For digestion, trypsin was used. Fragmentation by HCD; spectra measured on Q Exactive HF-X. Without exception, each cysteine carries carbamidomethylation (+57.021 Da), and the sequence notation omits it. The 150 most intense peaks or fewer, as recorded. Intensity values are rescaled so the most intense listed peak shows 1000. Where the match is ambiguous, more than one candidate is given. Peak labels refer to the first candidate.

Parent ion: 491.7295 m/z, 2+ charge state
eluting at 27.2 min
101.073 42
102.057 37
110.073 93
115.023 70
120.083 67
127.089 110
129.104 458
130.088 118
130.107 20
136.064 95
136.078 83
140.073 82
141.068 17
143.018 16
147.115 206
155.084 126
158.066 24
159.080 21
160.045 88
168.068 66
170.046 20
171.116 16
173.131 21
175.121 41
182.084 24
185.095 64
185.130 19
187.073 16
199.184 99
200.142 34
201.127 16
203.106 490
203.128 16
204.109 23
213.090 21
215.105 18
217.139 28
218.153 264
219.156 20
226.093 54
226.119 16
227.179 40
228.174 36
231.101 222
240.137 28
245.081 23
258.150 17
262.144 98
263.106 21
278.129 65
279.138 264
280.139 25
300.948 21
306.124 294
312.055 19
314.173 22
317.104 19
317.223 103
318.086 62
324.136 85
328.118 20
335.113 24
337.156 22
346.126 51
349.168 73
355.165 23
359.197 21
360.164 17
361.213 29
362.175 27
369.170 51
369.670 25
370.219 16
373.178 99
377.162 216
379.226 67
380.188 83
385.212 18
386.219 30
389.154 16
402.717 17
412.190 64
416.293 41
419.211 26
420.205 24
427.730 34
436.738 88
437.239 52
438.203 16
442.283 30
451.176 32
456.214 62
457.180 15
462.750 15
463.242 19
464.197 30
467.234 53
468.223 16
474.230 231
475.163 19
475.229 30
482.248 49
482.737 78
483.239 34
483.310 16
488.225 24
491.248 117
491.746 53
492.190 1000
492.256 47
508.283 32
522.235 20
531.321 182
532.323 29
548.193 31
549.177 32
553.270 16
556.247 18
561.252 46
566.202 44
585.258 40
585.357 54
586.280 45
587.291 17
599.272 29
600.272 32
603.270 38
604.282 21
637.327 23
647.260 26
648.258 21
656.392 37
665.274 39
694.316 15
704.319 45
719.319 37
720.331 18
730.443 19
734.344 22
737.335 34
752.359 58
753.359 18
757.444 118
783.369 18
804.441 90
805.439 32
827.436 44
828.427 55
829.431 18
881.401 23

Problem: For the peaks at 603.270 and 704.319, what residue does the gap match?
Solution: It works out to 101.049, which fits threonine (T) (residue mass 101.048).

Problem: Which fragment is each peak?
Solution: 182.084 = y(1) +Y, 279.138 = y(2) +P, 380.188 = y(3) +T, 508.283 = y(4) +K, 637.327 = y(5) +E, 752.359 = y(6) +D, 881.401 = y(7) +E, 231.101 = b(2) +TE, 346.126 = b(3) +D, 603.270 = b(5) +EK, 704.319 = b(6) +T, 362.175 = y(3)-H2O, 734.344 = y(6)-H2O, 213.090 = b(2)-H2O, 328.118 = b(3)-H2O, 585.258 = b(5)-H2O, 783.369 = b(7)-H2O, 203.106 = a(2), 355.165 = int DEK-H2O, 359.197 = int EKT, 373.178 = int DEK, 102.057 = E immonium, 136.078 = Y immonium, 204.109 = a(2) 13C, 280.139 = y(2) 13C, 753.359 = y(6) 13C

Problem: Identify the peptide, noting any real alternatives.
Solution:
1. TEDEKTPY	0.99

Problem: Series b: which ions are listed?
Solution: b2, b3, b5 and b6.

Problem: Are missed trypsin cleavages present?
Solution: Yes; the enzyme missed 1, after K5.